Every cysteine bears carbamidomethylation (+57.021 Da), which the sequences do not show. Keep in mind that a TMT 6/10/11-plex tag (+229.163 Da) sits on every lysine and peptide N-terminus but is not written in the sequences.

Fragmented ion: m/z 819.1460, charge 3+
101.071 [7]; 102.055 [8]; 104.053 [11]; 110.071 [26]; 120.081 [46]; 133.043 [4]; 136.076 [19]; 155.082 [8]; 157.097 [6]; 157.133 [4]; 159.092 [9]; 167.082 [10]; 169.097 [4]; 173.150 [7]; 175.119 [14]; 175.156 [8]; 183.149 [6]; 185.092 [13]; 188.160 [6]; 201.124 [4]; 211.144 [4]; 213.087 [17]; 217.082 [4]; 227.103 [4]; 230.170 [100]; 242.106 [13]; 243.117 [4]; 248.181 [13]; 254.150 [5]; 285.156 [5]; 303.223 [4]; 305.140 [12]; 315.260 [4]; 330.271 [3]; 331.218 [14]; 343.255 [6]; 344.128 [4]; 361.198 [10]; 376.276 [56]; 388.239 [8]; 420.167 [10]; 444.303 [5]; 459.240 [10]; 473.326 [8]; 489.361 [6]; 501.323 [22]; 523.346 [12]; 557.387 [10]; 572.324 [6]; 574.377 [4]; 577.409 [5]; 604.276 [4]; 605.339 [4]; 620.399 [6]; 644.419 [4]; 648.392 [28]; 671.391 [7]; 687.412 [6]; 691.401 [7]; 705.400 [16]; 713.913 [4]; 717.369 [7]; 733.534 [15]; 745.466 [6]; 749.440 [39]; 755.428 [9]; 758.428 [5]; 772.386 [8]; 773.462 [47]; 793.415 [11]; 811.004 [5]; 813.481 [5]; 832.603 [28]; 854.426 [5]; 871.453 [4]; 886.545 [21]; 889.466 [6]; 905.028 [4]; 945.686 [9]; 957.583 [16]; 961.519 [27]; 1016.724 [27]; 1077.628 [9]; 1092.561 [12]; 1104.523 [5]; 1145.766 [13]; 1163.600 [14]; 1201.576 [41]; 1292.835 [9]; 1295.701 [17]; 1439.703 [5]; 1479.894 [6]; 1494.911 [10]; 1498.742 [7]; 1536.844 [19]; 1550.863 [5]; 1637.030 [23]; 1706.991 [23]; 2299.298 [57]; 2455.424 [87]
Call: TGLFTPDMAFEAIVKK - 99%
Formula: C106[13C]12H190N21[15N]3O29S
Monoisotopic mass: 2454.4165 Da
Precursor mass error: -0.1 ppm
Intensity explained: 47%
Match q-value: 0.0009
Measured neutral mass: 2454.416 Da
Stretches of unproven order: P6-D7
Ion assignments: 230.170 tag ion, 2455.424 precursor+, 376.276 y_1+, 120.081 Imm-F, 749.440 b_5+, 648.392 b_4+, 832.603 y_3+, 1016.724 y_5+, 961.519 b_7+, 1706.991 y_11+, 501.323 b_3+, 733.534 y_2+, 1163.600 b_9+, 331.218 b_1+, 1145.766 y_6+, 1092.561 b_8+, 104.053 Imm-M, 1494.911 y_9+, 945.686 y_4+, 1292.835 y_7+, 102.055 Imm-E, 473.326 a_3+, 388.239 b_2+, 620.399 a_4+, 1439.703 b_11+, 303.223 a_1+, 344.128 int. PDM

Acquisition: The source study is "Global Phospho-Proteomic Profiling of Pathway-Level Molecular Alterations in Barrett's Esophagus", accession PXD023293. Taxonomy: Homo sapiens. Conditions of this sample: material: esophageal biopsy; multiplexed: Barrett's esophagus, paired adjacent normal and non-Barrett's control biopsies. The peptides come from proteins digested with trypsin. Measured on Q Exactive HF-X. Note that fragments of known charge are reported as if singly charged.